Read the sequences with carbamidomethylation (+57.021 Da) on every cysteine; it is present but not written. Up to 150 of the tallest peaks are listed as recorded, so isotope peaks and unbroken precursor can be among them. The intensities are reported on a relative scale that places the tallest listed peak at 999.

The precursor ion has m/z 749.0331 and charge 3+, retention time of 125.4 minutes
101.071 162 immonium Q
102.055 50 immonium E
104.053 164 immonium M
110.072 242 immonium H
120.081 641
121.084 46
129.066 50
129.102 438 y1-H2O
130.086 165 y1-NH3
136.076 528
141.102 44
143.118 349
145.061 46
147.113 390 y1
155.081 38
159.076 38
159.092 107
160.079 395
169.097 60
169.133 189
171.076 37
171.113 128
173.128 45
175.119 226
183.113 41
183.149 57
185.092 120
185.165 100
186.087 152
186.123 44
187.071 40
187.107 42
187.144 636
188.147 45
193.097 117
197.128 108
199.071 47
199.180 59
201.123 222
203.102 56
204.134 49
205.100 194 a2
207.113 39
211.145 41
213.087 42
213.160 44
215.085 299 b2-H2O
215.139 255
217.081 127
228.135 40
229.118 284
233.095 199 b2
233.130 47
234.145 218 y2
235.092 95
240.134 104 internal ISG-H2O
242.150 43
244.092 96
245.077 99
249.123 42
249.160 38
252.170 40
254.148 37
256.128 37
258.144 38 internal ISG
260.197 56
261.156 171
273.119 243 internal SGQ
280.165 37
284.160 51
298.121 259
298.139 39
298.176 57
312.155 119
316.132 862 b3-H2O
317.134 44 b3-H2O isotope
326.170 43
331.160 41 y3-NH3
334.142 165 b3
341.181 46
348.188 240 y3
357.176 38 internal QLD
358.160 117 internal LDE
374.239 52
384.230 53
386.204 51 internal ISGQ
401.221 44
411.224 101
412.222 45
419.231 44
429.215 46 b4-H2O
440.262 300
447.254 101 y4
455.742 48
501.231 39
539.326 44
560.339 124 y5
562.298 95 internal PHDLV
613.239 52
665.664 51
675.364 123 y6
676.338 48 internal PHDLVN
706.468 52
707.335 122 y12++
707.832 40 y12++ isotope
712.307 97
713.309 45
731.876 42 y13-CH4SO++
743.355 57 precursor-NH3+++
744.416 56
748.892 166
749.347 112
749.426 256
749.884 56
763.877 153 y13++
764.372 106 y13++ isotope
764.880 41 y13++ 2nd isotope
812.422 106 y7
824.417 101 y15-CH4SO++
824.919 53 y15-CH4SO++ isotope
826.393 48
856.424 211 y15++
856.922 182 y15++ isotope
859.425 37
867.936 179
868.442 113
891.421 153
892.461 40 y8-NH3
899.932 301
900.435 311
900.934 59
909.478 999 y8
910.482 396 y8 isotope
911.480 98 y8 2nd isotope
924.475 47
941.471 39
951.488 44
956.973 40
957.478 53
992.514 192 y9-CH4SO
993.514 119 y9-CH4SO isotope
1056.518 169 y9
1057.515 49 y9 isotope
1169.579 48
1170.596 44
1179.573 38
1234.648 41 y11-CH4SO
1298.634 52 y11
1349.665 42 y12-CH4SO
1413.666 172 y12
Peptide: MTTISGQLDELM[Oxidation]PHDLVNSK
Match probability: 0.99
Runners-up: none in contention
Modified residues: oxidation on M12; Chemical formula: C94H157N25O34S2; Monoisotopic mass: 2244.0766 Da; Error: +0.4 ppm; Bonds covered: 15 of 19; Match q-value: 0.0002

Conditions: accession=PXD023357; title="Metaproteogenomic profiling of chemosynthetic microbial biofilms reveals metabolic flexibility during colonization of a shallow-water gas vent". Conditions of this sample: organism: microbial mat metagenome (Epsilon- and Gammaproteobacteria); material: filamentous microbial biofilm; setting: shallow-water marine gas vent, about 3 m depth; extract: total protein, Laemmli buffer and urea, in-gel trypsin digest; method: label-free nanoLC-MS/MS, C18, Q Exactive HF, data-dependent acquisition. The peptides come from proteins digested with trypsin.